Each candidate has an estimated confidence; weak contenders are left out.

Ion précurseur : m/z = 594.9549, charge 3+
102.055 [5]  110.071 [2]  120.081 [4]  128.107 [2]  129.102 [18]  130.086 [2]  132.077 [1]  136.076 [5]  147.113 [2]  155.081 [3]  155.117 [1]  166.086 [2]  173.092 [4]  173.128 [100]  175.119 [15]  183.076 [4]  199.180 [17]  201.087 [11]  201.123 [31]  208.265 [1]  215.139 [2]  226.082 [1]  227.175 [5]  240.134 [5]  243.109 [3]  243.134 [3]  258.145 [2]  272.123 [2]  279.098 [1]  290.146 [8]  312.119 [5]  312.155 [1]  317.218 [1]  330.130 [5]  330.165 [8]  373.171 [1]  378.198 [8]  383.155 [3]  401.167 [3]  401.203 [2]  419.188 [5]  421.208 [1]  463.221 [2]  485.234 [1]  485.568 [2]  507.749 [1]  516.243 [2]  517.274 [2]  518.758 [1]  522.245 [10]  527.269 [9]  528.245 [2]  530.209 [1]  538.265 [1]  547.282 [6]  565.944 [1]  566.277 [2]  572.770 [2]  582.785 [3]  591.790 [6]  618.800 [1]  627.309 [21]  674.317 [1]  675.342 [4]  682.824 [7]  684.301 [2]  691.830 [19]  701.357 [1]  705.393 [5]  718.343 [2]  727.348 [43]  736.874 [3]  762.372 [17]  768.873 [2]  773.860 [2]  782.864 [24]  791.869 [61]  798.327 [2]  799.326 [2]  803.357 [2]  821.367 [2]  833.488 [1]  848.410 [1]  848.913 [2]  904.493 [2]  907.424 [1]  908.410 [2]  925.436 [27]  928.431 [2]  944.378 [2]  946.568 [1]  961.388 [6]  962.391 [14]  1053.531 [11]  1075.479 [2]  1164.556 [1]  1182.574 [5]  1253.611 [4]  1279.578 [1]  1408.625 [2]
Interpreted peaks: a2 at 173.128 | y13^2+ at 791.869 | y12^2+ at 727.348 | b2 at 201.123 | y7 at 925.436 | y13-H2O^2+ at 782.864 | y10^2+ at 627.309 | y11^2+ at 691.830 | y6 at 762.372 | y1 at 175.119 | y8 at 1053.531 | internal EA at 201.087 | y8^2+ at 527.269 | b3 at 330.165 | y2 at 290.146 | y11-H2O^2+ at 682.824 | y4 at 547.282 | y9^2+ at 591.790 | imm E at 102.055 | y9 at 1182.574 | imm Y at 136.076 | y3 at 419.188 | internal EAQ[Deamidated]-H2O at 312.119 | internal EAQ[Deamidated] at 330.130 | internal EK-H2O at 240.134 | internal EA-H2O at 183.076 | internal EA-CO at 173.092 | y5 at 675.342 | y10 at 1253.611 | internal EAQ[Deamidated]A at 401.167 | y9-H2O^2+ at 582.785 | internal LE at 243.134 | internal LE-CO at 215.139 | y12-H2O^2+ at 718.343 | internal AQ[Deamidated]A at 272.123 | y7-NH3 at 908.410 | b4 at 401.203 | internal EK at 258.145 | y14^3+ isotope at 566.277 | y13^3+ at 528.245 | y7^2+ at 463.221 | y12^3+ isotope at 485.568 | y14^2+ isotope at 848.913 | y7-H2O at 907.424 | y9-H2O at 1164.556 | y14^3+ at 565.944 | b3-H2O at 312.155 | y8-NH3^2+ at 518.758 | y14^2+ at 848.410 | internal KED at 373.171 | y12^3+ at 485.234 | b12-NH3^2+ at 674.317 | internal EKY at 421.208
Possible identities:
1. SLEAQ[Deamidated]AEKYSQKEDR (prob. 0.99)
Calculated monoisotopic mass: 1781.8432 Da
Matched intensity: 77%
Taxon: Homo sapiens
Observed mass: 1781.843 Da

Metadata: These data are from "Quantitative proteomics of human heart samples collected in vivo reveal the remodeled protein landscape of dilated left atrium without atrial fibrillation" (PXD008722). Material from Homo sapiens was analysed. Sample details: material: right atrium biopsy; clinical group: mitral valve regurgitation; fraction: 1. Protein cleavage by trypsin. Setup: Q Exactive, HCD.